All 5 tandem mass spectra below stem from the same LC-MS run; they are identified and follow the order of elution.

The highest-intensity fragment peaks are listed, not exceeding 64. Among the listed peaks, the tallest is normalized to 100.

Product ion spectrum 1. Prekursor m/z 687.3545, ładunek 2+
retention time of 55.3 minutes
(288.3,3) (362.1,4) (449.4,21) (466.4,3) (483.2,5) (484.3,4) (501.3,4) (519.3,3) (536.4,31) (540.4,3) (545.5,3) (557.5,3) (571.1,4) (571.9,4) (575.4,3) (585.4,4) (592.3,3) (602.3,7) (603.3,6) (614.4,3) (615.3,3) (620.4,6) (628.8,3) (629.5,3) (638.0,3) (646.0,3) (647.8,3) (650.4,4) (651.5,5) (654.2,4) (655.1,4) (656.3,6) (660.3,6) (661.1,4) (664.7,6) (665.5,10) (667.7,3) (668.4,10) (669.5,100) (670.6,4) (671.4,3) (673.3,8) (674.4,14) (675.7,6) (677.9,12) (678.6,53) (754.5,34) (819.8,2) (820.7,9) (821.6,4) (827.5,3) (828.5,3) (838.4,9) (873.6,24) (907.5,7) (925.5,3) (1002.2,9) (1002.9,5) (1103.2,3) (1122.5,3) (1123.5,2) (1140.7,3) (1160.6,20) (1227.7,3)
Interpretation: VNGTELAFSSQSK[Label:13C(6)]
Certainty: 98%
Fragment annotation: 483.2: b5-H2O; 501.3: b5; 614.4: b6; 668.4: b7-NH3; 678.6: precursor-H2O++; 873.6: y8; 1160.6: y11

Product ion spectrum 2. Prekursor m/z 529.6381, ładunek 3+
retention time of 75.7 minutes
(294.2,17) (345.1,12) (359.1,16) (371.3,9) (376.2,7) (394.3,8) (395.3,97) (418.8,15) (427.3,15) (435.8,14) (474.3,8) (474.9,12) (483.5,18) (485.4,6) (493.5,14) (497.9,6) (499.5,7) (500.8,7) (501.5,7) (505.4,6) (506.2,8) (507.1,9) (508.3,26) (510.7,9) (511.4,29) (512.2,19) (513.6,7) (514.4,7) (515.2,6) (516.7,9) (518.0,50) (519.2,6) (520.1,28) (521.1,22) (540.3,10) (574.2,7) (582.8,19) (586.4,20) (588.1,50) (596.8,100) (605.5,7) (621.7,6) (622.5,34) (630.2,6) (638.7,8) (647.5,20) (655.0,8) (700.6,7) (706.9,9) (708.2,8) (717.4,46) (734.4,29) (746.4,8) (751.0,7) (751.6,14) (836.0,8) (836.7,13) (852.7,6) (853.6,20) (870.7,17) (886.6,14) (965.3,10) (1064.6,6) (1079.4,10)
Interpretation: K[Label:13C(6)]IENTMLENITLR[Label:13C(6)]
Certainty: 99%
Fragment annotation: 294.2: y2; 376.2: y6++; 395.3: y3; 418.8: b7++; 474.3: b4-NH3 or b8-H2O++; 483.5: b8++; 508.3: y4; 588.1: b10-H2O++; 596.8: b10++; 605.5: y5-NH3; 622.5: y5; 647.5: b11++; 734.4: y6-NH3

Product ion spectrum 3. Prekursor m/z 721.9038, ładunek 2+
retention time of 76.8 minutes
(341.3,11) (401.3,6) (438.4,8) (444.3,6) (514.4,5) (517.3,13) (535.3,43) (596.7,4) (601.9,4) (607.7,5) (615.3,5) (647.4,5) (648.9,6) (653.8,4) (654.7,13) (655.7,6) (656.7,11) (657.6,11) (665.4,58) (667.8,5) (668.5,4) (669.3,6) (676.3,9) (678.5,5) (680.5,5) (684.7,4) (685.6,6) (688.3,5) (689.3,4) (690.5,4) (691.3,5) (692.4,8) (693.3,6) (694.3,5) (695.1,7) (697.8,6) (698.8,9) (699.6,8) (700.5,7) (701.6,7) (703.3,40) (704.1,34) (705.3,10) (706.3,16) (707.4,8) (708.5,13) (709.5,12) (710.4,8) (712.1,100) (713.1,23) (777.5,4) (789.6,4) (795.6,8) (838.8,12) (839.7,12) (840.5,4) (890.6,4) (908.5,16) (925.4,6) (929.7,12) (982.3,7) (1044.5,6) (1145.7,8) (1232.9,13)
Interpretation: IPSTDFQLPPPPK[Label:13C(6)]
Certainty: 99%
Fragment annotation: 444.3: y4; 514.4: b5; 654.7: y6; 655.7: y6 isotope; 656.7: y12-H2O++; 665.4: y12++; 789.6: b7; 929.7: y8; 1145.7: y10; 1232.9: y11

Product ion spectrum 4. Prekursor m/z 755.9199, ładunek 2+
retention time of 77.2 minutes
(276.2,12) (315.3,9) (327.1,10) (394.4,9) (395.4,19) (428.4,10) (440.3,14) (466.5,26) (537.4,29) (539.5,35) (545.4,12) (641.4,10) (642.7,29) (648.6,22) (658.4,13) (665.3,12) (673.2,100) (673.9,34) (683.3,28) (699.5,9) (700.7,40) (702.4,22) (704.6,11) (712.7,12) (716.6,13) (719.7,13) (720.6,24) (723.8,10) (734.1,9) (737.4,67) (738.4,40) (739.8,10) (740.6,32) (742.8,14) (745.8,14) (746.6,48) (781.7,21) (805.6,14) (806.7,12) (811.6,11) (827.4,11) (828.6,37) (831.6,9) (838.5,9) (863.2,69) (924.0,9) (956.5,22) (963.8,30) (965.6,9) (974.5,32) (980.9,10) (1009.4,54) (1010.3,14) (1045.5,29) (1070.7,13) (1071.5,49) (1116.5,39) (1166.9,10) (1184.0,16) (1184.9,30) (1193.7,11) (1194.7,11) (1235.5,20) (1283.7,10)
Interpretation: GAVVIDQGAYAALTR[Label:13C(6)]
Certainty: 99%
Fragment annotation: 327.1: b4; 395.4: y3; 440.3: b5; 466.5: y4; 537.4: y5; 642.7: y12++; 665.3: b7-H2O; 683.3: b7; 700.7: y6; 740.6: b8; 746.6: precursor-H2O++; 828.6: y8; 956.5: y9 or b10-H2O; 974.5: b10; 1045.5: b11; 1071.5: y10; 1116.5: b12; 1184.9: y11; 1283.7: y12

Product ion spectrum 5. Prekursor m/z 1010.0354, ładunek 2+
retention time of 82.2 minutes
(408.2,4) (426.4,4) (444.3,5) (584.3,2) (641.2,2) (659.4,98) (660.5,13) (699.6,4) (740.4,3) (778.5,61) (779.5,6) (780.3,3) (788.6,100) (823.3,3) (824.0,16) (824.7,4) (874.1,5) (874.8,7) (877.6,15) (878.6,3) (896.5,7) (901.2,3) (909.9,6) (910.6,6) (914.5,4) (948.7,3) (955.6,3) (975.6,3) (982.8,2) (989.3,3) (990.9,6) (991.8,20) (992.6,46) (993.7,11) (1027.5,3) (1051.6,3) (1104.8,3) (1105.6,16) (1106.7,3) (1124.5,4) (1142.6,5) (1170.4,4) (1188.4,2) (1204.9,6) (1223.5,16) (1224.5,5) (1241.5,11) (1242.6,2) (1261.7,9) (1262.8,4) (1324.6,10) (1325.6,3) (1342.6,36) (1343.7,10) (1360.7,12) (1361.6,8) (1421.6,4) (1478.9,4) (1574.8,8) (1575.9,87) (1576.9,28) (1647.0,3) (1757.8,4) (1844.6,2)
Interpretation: VTATAPGC[Carbamidomethyl]GVIDVLPNSVSR[Label:13C(6)]
Certainty: 95%
Fragment annotation: 426.4: b5-H2O; 444.3: b5; 740.4: b8-H2O; 778.5: y7; 779.5: y7 isotope; 788.6: y15++; 824.0: y16++; 877.6: y8; 878.6: y8 isotope; 896.5: b10-H2O; 914.5: b10; 975.6: y9-NH3; 992.6: y9; 993.7: y9 isotope; 1027.5: b11; 1105.6: y10; 1106.7: y10 isotope; 1124.5: b12-H2O; 1142.6: b12; 1223.5: b13-H2O; 1224.5: b13-H2O isotope; 1241.5: b13; 1242.6: b13 isotope; 1261.7: y12; 1262.8: y12 isotope; 1478.9: y14; 1575.9: y15; 1576.9: y15 isotope; 1647.0: y16

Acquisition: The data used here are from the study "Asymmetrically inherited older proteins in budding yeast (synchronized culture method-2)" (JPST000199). Origin (species): Saccharomyces cerevisiae. Recorded for this sample: run type: fraction series; material: mother cells; time: one synchronized cell cycle from virgin G1 cells; fraction: 11. The peptides result from digestion with trypsin. Instrument: LTQ Orbitrap. Fragment masses are of low resolution, good to about 0.5 m/z.